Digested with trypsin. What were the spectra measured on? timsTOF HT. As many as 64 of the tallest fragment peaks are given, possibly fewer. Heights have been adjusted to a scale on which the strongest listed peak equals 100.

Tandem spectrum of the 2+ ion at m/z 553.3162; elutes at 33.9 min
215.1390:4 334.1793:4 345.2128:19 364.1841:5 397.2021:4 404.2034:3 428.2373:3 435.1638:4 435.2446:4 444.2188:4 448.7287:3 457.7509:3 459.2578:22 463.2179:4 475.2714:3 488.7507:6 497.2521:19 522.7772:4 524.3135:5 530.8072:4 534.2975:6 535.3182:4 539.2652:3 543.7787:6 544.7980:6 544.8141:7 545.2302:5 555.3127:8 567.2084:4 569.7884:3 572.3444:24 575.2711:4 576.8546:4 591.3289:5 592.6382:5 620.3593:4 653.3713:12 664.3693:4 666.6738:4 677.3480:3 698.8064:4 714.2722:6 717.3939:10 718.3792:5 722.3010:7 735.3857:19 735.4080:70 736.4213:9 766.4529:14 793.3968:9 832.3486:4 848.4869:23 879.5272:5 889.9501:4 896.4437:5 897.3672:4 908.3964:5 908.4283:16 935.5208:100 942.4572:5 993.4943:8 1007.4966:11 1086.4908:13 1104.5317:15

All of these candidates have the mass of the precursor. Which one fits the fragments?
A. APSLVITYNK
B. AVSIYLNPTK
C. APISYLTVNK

Choice B (AVSIYLNPTK). b and y ions matched: 0 for A, 7 for B and 0 for C.

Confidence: 99%
Annotated peaks:
mz,ion
935.5208,y8
735.4080,y6
572.3444,y5
848.4869,y7
459.2578,y4
345.2128,y3
717.3939,y6-H2O
555.3127,y5-NH3
544.7980,prec-NH3(2+)
534.2975,b5
718.3792,y6-NH3